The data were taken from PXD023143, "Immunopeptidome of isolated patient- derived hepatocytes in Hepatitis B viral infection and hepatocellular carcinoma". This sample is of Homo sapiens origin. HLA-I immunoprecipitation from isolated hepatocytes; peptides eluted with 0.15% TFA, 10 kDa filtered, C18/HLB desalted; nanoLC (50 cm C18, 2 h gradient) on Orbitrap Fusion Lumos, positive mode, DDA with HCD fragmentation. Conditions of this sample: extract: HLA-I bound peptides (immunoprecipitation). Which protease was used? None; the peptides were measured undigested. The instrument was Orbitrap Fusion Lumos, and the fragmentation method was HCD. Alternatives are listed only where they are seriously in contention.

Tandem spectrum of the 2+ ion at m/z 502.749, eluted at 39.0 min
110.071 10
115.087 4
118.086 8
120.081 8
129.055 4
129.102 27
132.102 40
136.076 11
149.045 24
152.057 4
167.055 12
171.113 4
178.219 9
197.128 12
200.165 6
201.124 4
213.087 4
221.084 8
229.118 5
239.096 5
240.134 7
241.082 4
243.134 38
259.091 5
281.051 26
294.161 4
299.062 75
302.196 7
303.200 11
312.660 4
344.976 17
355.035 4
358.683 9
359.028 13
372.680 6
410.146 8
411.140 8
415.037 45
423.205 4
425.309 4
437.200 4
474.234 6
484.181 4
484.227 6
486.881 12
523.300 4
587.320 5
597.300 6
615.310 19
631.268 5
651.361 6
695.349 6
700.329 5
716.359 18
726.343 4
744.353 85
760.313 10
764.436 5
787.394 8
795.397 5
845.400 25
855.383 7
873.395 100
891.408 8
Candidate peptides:
1. LDRETEEI 60%
2. LDRETEEL 35%
The sequence fits with Ile and with Leu.
Peak labels for the leading candidate:
y1 132.102
a2 201.124
b2 229.118
y2-H2O 243.134
b6++ 372.680
b7++ 437.200
b5-H2O 597.300
b5 615.310
a6 716.359
b6-H2O 726.343
b6 744.353
a7 845.400
b7-H2O 855.383
b7 873.395
y7 891.408